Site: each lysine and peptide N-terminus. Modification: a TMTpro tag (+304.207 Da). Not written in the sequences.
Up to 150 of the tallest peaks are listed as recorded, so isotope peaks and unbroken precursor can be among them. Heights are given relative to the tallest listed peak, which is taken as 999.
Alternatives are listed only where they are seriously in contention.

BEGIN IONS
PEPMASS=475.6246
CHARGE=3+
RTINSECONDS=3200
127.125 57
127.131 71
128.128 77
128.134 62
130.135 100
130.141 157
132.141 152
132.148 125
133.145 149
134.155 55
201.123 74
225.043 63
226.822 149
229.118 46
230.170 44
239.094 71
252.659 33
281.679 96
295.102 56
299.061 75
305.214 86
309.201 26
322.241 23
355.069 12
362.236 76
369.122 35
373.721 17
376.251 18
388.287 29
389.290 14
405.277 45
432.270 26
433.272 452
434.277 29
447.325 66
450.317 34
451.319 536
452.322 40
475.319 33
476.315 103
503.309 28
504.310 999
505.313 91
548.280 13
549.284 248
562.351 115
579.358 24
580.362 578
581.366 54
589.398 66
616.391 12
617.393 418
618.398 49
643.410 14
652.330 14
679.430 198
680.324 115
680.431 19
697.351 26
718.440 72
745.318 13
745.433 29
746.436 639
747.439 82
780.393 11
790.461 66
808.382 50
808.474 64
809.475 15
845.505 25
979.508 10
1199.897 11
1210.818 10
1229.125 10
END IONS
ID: QALEVEK [99%]
PTMs: only the fixed ones
Elemental formula: C51[13C]14H111N11[15N]4O19
Share of listed intensity explained: 78%
Species: Bdellovibrio bacteriovorus
Order taken from the database: none
Peaks accounted for:
m/z 127.13: reporter ion
m/z 127.13: reporter ion
m/z 128.13: reporter ion
m/z 128.13: reporter ion
m/z 130.14: reporter ion
m/z 130.14: reporter ion
m/z 132.14: reporter ion
m/z 132.15: reporter ion
m/z 133.15: reporter ion
m/z 134.16: reporter ion
m/z 201.12: EV-28 internal
m/z 229.12: EV internal
m/z 281.68: y2-18(2+)
m/z 305.21: tag ion
m/z 405.28: a1
m/z 433.27: b1
m/z 434.28: b1 iso1
m/z 451.32: y1
m/z 452.32: y1 iso1
m/z 504.31: b2
m/z 505.31: b2 iso1
m/z 562.35: y2-18
m/z 580.36: y2
m/z 581.37: y2 iso1
m/z 589.40: a3
m/z 617.39: b3
m/z 618.40: b3 iso1
m/z 679.43: y3
m/z 680.43: y3 iso1
m/z 718.44: a4
m/z 746.44: b4
m/z 747.44: b4 iso1
m/z 790.46: y4-18
m/z 808.47: y4
m/z 809.48: y4 iso1
m/z 845.51: b5

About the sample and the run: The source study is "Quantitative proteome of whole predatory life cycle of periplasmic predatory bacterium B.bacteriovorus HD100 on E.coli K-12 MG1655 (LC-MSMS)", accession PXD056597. This sample is of Bdellovibrio bacteriovorus HD100 origin. Sample conditions: strain: HD100 and K-12 MG1655; material: cell pellet; genotype: wild type; medium: Ca/HEPES buffer. Protein cleavage by trypsin. The mass spectrometer used for acquisition was Orbitrap Fusion Lumos.